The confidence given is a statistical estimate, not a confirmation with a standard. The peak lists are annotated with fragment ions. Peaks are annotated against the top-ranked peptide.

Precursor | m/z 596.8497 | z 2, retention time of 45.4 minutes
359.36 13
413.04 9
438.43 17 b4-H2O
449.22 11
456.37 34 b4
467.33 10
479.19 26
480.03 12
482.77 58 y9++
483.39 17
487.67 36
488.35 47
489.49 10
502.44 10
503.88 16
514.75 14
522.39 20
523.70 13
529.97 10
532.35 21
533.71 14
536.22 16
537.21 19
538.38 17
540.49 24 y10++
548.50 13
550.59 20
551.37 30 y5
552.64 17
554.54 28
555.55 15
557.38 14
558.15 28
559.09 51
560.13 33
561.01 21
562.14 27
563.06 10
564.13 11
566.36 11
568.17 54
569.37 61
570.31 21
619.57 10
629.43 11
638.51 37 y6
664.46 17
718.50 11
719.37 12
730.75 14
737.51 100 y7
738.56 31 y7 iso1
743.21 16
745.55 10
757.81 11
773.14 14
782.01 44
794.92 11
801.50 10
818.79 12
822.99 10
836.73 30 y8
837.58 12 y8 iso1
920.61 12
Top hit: LDKVVSGFSLK (0.99)
Modified residues: none
Precursor error: -1.2 ppm
Matched intensity: 27%
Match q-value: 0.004
Protein: Coagulation factor XI (F11, P03951)
Precursor neutral mass: 1191.685 Da
Residues the ladder does not order: G7-K11

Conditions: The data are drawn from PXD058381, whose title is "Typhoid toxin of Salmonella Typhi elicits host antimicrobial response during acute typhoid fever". Species: Homo sapiens. Sample details: material: blood plasma, immunodepleted of 14 abundant proteins. Protein digestion was performed with trypsin. Instrument = LTQ Orbitrap Elite; fragmentation = CID. MS2 resolution: low (0.5 m/z tolerance).